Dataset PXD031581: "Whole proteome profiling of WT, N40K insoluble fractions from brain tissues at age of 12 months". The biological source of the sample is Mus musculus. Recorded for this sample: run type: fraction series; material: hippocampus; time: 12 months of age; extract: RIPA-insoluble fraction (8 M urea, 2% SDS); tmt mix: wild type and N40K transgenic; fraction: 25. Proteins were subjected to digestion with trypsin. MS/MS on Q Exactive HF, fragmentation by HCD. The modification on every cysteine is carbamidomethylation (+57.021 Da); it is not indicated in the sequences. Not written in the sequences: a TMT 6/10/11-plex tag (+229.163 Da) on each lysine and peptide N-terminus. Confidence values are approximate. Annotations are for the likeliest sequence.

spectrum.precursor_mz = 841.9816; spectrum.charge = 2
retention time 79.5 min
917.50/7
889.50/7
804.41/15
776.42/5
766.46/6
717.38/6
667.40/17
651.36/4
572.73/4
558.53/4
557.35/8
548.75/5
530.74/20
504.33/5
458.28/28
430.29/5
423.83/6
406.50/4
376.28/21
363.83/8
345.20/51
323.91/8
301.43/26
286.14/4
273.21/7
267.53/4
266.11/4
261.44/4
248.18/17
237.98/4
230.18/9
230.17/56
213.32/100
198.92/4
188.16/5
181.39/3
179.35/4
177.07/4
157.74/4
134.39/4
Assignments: whole tag at 230.17, b1 at 345.20, b2 at 458.28, y1 at 376.28, y3 at 667.40, b5 at 804.41, b3 at 557.35, b6 at 917.50, a6 at 889.50, b4 at 717.38, y4 at 766.46, a2 at 430.29, a5 at 776.42, y2 at 504.33
Best hit: DLVCSIVYQK, probability 99%
Formula: C70[13C]8H129N15[15N]2O21S; Calculated mass: 1681.9479 Da; Mass error: +0.5 ppm; Bond coverage: 9 of 9